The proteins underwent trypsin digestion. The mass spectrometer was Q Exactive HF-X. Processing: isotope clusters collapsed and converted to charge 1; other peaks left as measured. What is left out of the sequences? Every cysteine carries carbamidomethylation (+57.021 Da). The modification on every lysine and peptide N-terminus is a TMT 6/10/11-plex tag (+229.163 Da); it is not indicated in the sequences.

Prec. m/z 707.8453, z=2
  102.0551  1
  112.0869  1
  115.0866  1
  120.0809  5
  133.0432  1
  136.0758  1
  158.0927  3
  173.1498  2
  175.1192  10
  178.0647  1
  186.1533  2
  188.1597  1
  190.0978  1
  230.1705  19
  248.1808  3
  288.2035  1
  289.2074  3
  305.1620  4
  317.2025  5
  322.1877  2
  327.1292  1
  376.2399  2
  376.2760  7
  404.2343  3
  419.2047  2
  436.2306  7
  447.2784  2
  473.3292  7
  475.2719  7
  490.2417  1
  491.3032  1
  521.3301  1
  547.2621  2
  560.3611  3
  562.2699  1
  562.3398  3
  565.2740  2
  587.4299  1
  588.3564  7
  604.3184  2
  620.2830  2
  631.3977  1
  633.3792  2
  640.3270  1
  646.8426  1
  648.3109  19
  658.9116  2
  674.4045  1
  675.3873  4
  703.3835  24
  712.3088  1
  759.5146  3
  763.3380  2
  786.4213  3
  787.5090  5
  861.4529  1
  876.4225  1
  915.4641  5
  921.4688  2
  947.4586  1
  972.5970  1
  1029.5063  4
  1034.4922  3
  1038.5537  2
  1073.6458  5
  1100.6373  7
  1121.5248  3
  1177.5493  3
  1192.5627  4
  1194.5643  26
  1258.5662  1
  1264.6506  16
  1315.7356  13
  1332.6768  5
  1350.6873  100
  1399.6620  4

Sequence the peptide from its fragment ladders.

At charge 2+, a precursor m/z of 707.8453 gives a neutral mass of 1413.676 Da.

y series, C-terminal end first, starting from the mass of water plus a proton (19.018):
y1 175.1192: +156.1014 = R
y2 322.1877: +147.0685 = F
y3 436.2306: +114.0429 = N
y4 565.2740: +129.0434 = E
y5 712.3088: +147.0348 = M(+15.99)
Step from the last y ion to MH+: 702.37 = a stretch of undetermined residues

b ladder, read from the N-terminal end, beginning with a proton (1.007):
b1 317.2025: +316.1952 = S with the terminal +229.16
b2 404.2343: +87.0318 = S
b3 475.2719: +71.0376 = A
b4 588.3564: +113.0845 = L/I
b5 703.3835: +115.0271 = D

Matched to SSALDM(ox)ENFR, 1413.676 Da calc. The masses do not tell L from I, so that choice is not read from the ladders.

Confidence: very high, 99%
Explained peaks:
102.0551	imm(E)
112.0869	imm(R-NH3)
120.0809	imm(F)
158.0927	y1-NH3
175.1192	y1
230.1705	tag ion
289.2074	a1
305.1620	y2-NH3
317.2025	b1
322.1877	y2
376.2399	a2
404.2343	b2
419.2047	y3-NH3
436.2306	y3
447.2784	a3
475.2719	b3
547.2621	y4-H2O
560.3611	a4
565.2740	y4
588.3564	b4
648.3109	y5-CH4SO
675.3873	a5
703.3835	b5
712.3088	y5
763.3380	y6-CH4SO
786.4213	b6-CH4SO
876.4225	y7-CH4SO
915.4641	b7-CH4SO
947.4586	y8-CH4SO
1029.5063	b8-CH4SO
1034.4922	y9-CH4SO